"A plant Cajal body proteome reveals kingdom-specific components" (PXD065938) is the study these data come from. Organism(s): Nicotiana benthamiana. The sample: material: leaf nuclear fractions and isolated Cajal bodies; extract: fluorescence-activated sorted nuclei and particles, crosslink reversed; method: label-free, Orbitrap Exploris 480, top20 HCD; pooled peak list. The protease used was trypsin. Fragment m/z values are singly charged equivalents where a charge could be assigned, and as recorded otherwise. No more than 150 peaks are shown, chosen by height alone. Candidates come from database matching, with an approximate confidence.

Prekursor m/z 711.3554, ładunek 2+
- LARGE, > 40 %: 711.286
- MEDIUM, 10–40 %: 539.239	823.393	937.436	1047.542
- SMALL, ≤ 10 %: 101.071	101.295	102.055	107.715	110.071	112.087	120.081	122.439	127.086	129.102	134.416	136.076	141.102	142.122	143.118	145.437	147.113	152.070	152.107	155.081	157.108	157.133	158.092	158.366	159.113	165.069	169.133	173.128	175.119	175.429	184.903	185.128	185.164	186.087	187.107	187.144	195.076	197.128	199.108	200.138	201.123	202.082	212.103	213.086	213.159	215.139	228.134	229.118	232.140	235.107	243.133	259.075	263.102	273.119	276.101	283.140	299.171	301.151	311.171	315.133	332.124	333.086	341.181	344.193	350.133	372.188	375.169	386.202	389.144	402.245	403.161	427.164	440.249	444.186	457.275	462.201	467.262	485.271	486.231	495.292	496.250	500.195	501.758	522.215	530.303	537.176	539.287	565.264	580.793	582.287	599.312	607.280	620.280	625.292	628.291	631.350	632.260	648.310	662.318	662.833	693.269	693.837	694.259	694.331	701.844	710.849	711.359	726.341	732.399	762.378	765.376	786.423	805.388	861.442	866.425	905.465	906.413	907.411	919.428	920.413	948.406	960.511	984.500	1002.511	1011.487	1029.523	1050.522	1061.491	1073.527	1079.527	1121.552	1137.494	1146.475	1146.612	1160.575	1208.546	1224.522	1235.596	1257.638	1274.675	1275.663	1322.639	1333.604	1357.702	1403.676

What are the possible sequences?
VSNAINPTESYAR
Chance of being right: 99%

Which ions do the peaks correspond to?
102.055  imm E
112.087  imm R-17
136.076  imm Y
157.108  y1-18
158.092  y1-17
159.113  a2
175.119  y1
187.107  b2
273.119  int(SNA)
283.140  b3-18
299.171  int(NAI)
301.151  b3
344.193  a4
372.188  b4
386.202  int(SNAI)
457.275  a5
467.262  b5-18
485.271  b5
496.250  y4
582.287  b6-17
599.312  b6
607.280  y5-18
625.292  y5
726.341  y6
805.388  y7-18
823.393  y7
919.428  y8-18
920.413  y8-17
937.436  y8
1050.522  y9
1121.552  y10
1235.596  y11
1322.639  y12